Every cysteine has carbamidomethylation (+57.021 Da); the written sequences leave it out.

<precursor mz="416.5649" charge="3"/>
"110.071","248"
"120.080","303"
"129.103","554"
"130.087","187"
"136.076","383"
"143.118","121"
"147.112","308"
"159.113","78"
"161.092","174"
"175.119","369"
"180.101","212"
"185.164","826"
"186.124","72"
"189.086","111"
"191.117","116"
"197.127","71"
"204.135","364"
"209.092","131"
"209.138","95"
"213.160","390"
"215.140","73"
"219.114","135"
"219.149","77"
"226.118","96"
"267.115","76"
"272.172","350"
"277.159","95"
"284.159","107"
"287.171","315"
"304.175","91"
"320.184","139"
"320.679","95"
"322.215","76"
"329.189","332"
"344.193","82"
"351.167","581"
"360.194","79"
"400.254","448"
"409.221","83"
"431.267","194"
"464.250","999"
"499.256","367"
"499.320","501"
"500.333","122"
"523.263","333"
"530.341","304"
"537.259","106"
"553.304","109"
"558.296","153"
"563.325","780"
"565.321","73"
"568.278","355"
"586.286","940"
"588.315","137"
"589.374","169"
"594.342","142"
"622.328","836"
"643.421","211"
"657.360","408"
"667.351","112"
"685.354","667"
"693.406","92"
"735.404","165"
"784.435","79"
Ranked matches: {"GLRGDSVVLM[Oxidation]GK": "confident"}
Theoretical neutral mass: 1246.6704 Da; Error: +2.0 ppm; Cleavages seen: 7 of 11; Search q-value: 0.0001; Neutral mass: 1246.673 Da; Stretches of unproven order: G1-D5
Peak identities:
* 147.112 = y1
* 204.135 = y2
* 351.167 = y3
* 464.250 = y4
* 563.325 = y5
* 499.256 = b5
* 586.286 = b6
* 685.354 = b7
* 784.435 = b8
* 129.103 = y1-H2O
* 130.087 = y1-NH3
* 186.124 = y2-H2O
* 287.171 = y3-CH4SO
* 400.254 = y4-CH4SO
* 499.320 = y5-CH4SO
* 568.278 = b6-H2O
* 667.351 = b7-H2O
* 143.118 = a2
* 558.296 = a6
* 657.360 = a7
* 360.194 = int. VLM[Oxidation]

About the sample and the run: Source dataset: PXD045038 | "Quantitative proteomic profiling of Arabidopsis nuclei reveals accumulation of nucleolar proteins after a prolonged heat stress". The sample comes from Arabidopsis thaliana. Experimental condition: strain: Col-0; material: seedling nuclei; time: 15-day-old seedlings; medium: MS medium with 1% sucrose; extract: nuclear protein extract. The peptides result from digestion with trypsin. Instrument of acquisition: Q Exactive Plus.